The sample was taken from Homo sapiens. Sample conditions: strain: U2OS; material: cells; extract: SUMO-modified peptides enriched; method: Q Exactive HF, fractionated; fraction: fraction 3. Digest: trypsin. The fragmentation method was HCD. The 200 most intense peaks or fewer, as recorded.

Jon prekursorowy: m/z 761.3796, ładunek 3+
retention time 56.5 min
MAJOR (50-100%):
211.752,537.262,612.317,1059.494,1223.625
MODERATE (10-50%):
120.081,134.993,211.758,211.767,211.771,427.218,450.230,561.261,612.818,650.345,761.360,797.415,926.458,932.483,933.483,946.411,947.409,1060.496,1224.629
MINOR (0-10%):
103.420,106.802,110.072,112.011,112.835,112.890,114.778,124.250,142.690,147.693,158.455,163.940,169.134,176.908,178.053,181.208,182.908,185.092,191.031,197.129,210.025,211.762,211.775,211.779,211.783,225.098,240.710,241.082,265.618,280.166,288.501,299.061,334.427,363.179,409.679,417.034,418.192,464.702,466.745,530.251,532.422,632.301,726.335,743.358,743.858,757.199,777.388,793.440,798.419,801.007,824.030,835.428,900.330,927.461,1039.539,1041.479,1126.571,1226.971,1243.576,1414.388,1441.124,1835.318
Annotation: y4 at 450.23, y5 at 537.26, y6 at 650.35, y7 at 797.42, y8 at 926.46, y9 at 1039.54, y10 at 1126.57, y11 at 1223.63, y11(2+) at 612.32, b7(2+) at 409.68, b8 at 946.41, b9 at 1059.49, b9(2+) at 530.25, b11 at 1243.58, b13(2+) at 743.36, b3-18(2+) at 185.09, b8-18(2+) at 464.70, b9-18 at 1041.48, internal PSLE at 427.22, immonium F at 120.08, y11(2+) M+1 at 612.82, b13(2+) M+1 at 743.86, y7 M+1 at 798.42, y8 M+1 at 927.46, b8 M+1 at 947.41, b9 M+1 at 1060.50, y11 M+1 at 1224.63
Interpretation: KEEETNSQLPSLEFLSSTSR (0.99)
Monoisotopic mass: 2281.1074 Da; Bonds covered: 10 of 19; Organism: Homo sapiens; Stretches of unproven order: K1-S7, S17-R20